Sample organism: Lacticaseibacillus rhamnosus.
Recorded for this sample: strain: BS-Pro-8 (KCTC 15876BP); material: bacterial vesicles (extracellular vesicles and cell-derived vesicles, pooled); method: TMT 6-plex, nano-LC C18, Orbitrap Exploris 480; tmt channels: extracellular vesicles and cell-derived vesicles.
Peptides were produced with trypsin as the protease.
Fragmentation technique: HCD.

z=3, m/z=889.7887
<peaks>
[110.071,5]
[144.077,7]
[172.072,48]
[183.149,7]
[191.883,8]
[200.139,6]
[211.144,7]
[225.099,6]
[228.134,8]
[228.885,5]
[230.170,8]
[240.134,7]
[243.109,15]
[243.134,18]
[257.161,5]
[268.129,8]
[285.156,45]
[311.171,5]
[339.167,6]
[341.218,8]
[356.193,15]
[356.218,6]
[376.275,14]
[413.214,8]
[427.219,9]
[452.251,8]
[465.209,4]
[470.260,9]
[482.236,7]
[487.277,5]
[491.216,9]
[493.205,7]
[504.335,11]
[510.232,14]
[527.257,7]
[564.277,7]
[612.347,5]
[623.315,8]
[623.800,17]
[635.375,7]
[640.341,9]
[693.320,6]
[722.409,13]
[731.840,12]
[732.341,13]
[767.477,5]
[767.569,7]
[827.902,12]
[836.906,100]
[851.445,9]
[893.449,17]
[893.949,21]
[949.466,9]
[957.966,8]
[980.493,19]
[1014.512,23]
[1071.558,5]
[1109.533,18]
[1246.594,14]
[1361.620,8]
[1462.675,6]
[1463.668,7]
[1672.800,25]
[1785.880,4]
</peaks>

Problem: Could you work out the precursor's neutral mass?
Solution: Taking the proton mass 1.00728 off the m/z and then multiplying by 3 gives 2666.344 Da.

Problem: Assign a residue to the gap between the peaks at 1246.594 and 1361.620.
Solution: Here the gap is 115.026, a match for aspartate (D) with its residue mass of 115.027.

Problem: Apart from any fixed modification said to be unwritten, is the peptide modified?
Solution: Yes, report a TMT 6/10/11-plex tag on K21.

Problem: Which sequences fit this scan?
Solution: NGIQNILEIPLTDHEEESMQK[TMT6plex], secure

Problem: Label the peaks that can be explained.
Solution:
110.071: imm H
144.077: a2
172.072: b2
183.149: IP-CO internal
200.139: NI-CO internal
211.144: IP internal
228.134: NI internal
230.170: cleaved tag
243.109: QN internal
243.134: LE internal
257.161: a3
268.129: b3-NH3
285.156: b3
341.218: NIL internal
356.193: IQN internal
356.218: ILE internal
376.275: y1
413.214: b4
427.219: PLTD internal
470.260: NILE internal
482.236: y6-NH3 2+
504.335: y2
510.232: b5-NH3
527.257: b5
564.277: PLTDH internal
612.347: a6
623.315: b6-NH3
623.800: y8 2+
635.375: y3
640.341: b6
693.320: PLTDHE internal
722.409: y4
731.840: y10 2+
732.341: y10 2+ 13C
827.902: y12-H2O 2+
836.906: y12 2+
851.445: y5
893.449: y13 2+
893.949: y13 2+ 13C
957.966: y14 2+
980.493: y6
1014.512: y15 2+
1109.533: y7
1246.594: y8
1361.620: y9
1462.675: y10
1463.668: y10 13C
1672.800: y12
1785.880: y13

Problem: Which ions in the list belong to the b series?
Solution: b2, b3, b4, b5 and b6.

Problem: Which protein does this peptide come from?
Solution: L-lactate dehydrogenase (ldh, A0AAX0JZY7), residues 293 to 313; number of other genes with the same peptide: 1.

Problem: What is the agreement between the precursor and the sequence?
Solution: The expected m/z is 889.7881, making the error +0.7 ppm.